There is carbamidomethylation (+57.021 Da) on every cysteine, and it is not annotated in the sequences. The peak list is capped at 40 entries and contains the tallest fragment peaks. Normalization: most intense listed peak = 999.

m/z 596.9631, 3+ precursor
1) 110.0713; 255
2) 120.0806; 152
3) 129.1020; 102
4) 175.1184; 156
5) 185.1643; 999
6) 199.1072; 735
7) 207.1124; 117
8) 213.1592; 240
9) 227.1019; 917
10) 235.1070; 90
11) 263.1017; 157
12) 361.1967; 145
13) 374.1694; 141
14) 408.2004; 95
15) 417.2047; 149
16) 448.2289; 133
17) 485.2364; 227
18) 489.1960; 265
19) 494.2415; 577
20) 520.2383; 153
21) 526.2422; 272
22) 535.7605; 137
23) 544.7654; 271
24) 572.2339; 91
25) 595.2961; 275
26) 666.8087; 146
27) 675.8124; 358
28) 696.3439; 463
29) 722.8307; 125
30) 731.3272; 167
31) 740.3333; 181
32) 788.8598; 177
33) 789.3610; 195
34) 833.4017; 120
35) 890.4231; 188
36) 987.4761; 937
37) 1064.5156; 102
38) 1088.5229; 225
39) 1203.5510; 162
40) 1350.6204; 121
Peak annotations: {"175.1184": "y1", "361.1967": "y2", "448.2289": "y3", "595.2961": "y4", "696.3439": "y5", "833.4017": "y6", "417.2047": "y6++", "890.4231": "y7", "987.4761": "y8", "494.2415": "y8++", "1088.5229": "y9", "544.7654": "y9++", "1203.5510": "y10", "1350.6204": "y11", "675.8124": "y11++", "740.3333": "y12++", "788.8598": "y13++", "526.2422": "y13+++", "213.1592": "b2", "408.2004": "y6-H2O++", "485.2364": "y8-H2O++", "535.7605": "y9-H2O++", "666.8087": "y11-H2O++", "731.3272": "y12-H2O++", "185.1643": "a2", "199.1072": "internal-TP", "207.1124": "internal-FS-CO", "227.1019": "internal-PE", "235.1070": "internal-FS", "263.1017": "internal-FD", "374.1694": "internal-PEF", "489.1960": "internal-PEFD", "110.0713": "Imm-H", "120.0806": "Imm-F", "789.3610": "y13++ M+1"}
Rank 1: VIPEFDTPGHTFSWR
Estimated probability: 0.99
Formula: C84H117N21O23 | Calculated monoisotopic mass: 1787.8631 Da | Bonds covered: 13 of 14 | Precursor neutral mass: 1787.867 Da

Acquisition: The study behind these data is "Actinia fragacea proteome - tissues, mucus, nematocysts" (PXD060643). In terms of species, the sample is from Actinia fragacea. Sample conditions: material: nematocysts; extract: SDT buffer protein extract, trypsin digest. Proteins were cut into peptides with trypsin. Recorded on Q Exactive HF.